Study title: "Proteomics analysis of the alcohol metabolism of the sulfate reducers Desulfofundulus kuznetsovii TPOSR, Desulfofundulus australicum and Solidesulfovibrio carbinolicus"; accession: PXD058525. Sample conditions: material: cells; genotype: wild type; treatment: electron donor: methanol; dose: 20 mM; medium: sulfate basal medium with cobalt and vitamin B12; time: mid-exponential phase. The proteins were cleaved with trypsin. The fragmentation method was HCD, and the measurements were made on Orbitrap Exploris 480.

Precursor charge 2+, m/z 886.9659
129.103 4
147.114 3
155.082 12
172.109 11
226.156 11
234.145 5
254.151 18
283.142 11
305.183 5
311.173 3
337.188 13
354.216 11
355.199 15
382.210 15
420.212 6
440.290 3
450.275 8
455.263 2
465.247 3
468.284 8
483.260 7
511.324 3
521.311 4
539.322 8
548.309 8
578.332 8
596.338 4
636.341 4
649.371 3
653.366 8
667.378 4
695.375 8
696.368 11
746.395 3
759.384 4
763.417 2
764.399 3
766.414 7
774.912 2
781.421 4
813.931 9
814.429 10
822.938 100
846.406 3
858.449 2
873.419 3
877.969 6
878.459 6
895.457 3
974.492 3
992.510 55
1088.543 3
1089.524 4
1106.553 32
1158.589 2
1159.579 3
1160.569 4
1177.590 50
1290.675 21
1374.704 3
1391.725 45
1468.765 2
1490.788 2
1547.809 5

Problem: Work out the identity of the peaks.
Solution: 147.114 (y1), 234.145 (y2), 305.183 (y3), 420.212 (y4), 548.309 (y5), 695.375 (y6), 766.414 (y7), 895.457 (y8), 992.510 (y9), 1106.553 (y10), 1177.590 (y11), 1290.675 (y12), 1391.725 (y13), 696.368 (y13^2+), 1490.788 (y14), 1547.809 (y15), 822.938 (y16^2+), 858.449 (y17^2+), 283.142 (b4), 382.210 (b5), 483.260 (b6), 596.338 (b7), 667.378 (b8), 781.421 (b9), 1468.765 (b15), 129.103 (y1-H2O), 974.492 (y9-H2O), 1088.543 (y10-H2O), 1089.524 (y10-NH3), 1159.579 (y11-H2O), 1160.569 (y11-NH3), 1374.704 (y13-NH3), 813.931 (y16-H2O^2+), 814.429 (y16-NH3^2+), 465.247 (b6-H2O), 578.332 (b7-H2O), 649.371 (b8-H2O), 763.417 (b9-H2O), 764.399 (b9-NH3), 354.216 (a5), 455.263 (a6), 877.969 (precursor-H2O^2+), 878.459 (precursor-NH3^2+), 155.082 (int(PG)), 254.151 (int(PGV)), 355.199 (int(PGVT)), 468.284 (int(PGVTI)), 539.322 (int(PGVTIA))

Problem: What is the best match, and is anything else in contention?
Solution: GAPGVTIANPEAFKDASK
Confidence in the match: 0.99

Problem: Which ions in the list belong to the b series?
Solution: b4, b5, b6, b7, b8, b9 and b15.